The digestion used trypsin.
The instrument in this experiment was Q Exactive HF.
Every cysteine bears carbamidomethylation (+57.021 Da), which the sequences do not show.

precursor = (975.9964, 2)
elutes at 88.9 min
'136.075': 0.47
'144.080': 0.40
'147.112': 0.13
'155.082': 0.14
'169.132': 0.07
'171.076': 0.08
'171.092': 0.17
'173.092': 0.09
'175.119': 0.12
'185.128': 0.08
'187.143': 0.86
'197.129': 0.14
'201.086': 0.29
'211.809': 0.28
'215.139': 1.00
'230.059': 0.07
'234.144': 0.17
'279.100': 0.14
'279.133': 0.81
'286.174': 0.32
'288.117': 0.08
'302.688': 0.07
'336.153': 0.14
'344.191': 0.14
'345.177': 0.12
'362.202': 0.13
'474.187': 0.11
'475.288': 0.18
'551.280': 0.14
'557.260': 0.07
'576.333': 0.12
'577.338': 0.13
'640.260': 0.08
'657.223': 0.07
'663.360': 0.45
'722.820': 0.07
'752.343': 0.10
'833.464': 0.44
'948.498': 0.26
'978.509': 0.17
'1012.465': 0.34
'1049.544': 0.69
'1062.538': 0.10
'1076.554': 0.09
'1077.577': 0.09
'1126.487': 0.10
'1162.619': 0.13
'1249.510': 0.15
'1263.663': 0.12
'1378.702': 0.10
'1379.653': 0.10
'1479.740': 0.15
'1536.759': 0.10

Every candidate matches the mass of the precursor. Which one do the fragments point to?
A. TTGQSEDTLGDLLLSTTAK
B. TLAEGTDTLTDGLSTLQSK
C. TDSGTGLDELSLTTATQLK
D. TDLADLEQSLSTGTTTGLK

B (TLAEGTDTLTDGLSTLQSK). Number of matched b and y ions: 1 for A, 16 for B, 1 for C and 2 for D.

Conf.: 99%
Marked peaks: y1 147.112, y2 234.144, y3 362.202, y4 475.288, y5 576.333, y6 663.360, y8 833.464, y9 948.498, y10 1049.544, y11 1162.619, y12 1263.663, y13 1378.702, y14 1479.740, y15 1536.759, b2 215.139, b3 286.174, y3-H2O 344.191, y3-NH3 345.177, b2-H2O 197.129, a2 187.143, int. AE-CO 173.092, int. LA 185.128, int. AE 201.086, int. EGT 288.117